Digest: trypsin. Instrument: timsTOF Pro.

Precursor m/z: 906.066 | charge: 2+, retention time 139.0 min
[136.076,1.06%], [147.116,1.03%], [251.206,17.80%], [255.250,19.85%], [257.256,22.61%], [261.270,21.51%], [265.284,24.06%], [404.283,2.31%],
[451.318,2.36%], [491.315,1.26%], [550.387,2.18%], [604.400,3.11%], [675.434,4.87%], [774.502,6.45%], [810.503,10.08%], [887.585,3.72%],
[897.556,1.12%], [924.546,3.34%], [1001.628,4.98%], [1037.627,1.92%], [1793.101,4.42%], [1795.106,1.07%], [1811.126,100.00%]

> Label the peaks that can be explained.
parent 1811.13, y4 810.50, b5 774.50, b7 1001.63, b4 675.43, b6 887.59, y5 924.55, b3 604.40, y1 451.32, b1 404.28, y2 550.39, y6 1037.63, b2 491.32, parent-NH3^2+ 897.56, Y immonium 136.08

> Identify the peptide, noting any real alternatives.
[TMTpro]-VSLAVLNPYVK[TMTpro], 99%